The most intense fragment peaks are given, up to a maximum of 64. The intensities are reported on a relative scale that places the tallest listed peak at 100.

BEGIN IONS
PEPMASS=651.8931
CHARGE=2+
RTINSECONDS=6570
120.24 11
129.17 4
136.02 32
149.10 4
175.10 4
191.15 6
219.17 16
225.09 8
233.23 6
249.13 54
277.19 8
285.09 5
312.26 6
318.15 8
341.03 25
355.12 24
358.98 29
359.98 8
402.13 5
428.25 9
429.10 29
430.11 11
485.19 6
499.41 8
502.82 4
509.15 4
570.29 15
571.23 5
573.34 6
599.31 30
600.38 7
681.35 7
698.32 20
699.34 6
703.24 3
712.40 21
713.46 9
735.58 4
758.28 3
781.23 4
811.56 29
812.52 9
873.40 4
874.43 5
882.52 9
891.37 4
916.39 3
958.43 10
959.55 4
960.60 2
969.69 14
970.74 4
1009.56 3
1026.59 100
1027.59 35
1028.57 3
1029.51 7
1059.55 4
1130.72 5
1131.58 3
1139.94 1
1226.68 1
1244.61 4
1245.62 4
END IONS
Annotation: 175.10: y1, 599.31: y5, 712.40: y6, 811.56: y7, 882.52: y8, 969.69: y9, 1026.59: y10, 570.29: y11²⁺, 277.19: b2, 573.34: b6-H2O, 249.13: a2, 600.38: y5 13C, 713.46: y6 13C, 812.52: y7 13C, 970.74: y9 13C
Best candidate: YIGSAVLPLLTR (99%)
PTMs: none
Chemical formula: C61H103N15O16
Monoisotopic mass: 1301.7707 Da
Bonds covered: 8 of 11
From protein: Ryanodine receptor 3 isoform X1 (ryr3, A0A8M3ALN1)
Species: Danio rerio
Measured neutral mass: 1301.772 Da

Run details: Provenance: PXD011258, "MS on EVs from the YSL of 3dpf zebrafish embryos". Sample species: Danio rerio. Recorded for this sample: material: extracellular vesicles. Protein digestion was performed with trypsin. Acquisition: HCD on LTQ Orbitrap. Fragment masses are of low resolution, good to about 0.5 m/z.